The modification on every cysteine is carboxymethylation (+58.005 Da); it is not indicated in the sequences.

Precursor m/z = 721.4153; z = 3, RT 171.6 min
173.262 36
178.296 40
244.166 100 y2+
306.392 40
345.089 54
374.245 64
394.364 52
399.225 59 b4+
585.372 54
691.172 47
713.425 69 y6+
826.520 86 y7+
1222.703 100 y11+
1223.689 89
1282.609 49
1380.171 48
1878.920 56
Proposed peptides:
#1 ALVDILSEVPEAVLQEVLPK (0.90)
Mods: none | Theoretical neutral mass: 2161.2246 Da | Precursor error: -0.2 ppm | Intensity explained: 40% | Backbone bonds with an ion: 5 of 19 | Observed mass: 2161.224 Da

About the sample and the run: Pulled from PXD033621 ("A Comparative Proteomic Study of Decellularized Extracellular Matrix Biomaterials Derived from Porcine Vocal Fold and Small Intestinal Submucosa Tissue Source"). Organism of origin: Sus scrofa. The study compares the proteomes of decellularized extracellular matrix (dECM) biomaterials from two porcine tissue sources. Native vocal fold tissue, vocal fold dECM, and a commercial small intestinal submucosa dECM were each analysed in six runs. Sample details: material: vocal fold; treatment: decellularized. Digestion was done with trypsin. MS/MS acquired on Orbitrap Fusion.